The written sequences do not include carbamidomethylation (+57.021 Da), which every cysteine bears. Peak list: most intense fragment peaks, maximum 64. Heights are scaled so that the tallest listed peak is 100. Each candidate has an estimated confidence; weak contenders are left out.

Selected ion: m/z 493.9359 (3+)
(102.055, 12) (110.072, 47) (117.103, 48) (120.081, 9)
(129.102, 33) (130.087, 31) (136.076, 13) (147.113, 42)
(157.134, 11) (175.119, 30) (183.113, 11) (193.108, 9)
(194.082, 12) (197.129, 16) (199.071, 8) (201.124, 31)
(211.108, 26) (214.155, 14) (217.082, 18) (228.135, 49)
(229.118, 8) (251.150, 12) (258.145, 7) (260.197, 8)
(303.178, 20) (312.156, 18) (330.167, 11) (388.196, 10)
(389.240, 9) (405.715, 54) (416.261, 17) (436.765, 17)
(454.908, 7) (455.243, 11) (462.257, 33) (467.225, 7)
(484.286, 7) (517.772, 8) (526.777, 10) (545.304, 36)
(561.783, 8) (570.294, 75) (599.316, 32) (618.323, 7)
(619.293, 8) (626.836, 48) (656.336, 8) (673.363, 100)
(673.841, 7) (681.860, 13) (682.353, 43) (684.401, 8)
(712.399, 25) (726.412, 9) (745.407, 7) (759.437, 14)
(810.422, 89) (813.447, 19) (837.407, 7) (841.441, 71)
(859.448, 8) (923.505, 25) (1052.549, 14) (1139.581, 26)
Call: VQISQ[+0.9840]LHQEIQR (99%)
Molecular formula: C63H106N20O21
Calculated monoisotopic mass: 1478.7841 Da
Precursor mass error: +1.2 ppm
Matched intensity: 63%
Bonds covered: 10 of 11
From protein: Keratin, type II cytoskeletal 78 (KRT78, Q8N1N4)
Measured neutral mass: 1478.786 Da
Annotated peaks:
175.119  y_1
303.178  y_2
416.261  y_3
545.304  y_4
673.363  y_5
810.422  y_6
405.715  y_6 2+
923.505  y_7
462.257  y_7 2+
1052.549  y_8
526.777  y_8 2+
1139.581  y_9
570.294  y_9 2+
626.836  y_10 2+
228.135  b_2
656.336  y_5-NH3
517.772  y_8-H2O 2+
561.783  y_9-NH3 2+
618.323  y_10-NH3 2+
681.860  y_11-H2O 2+
682.353  y_11-NH3 2+
211.108  b_2-NH3
183.113  internal IS-H2O
199.071  internal SQ[+0.9840]-H2O
201.124  internal IS
217.082  internal SQ[+0.9840]
251.150  internal LH
312.156  internal ISQ[+0.9840]-H2O
330.167  internal ISQ[+0.9840]
467.225  internal SQ[+0.9840]LH
102.055  immonium E
110.072  immonium H

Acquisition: Taxon: Homo sapiens. Peptides were produced with trypsin as the protease. For these spectra the fragmentation method was HCD.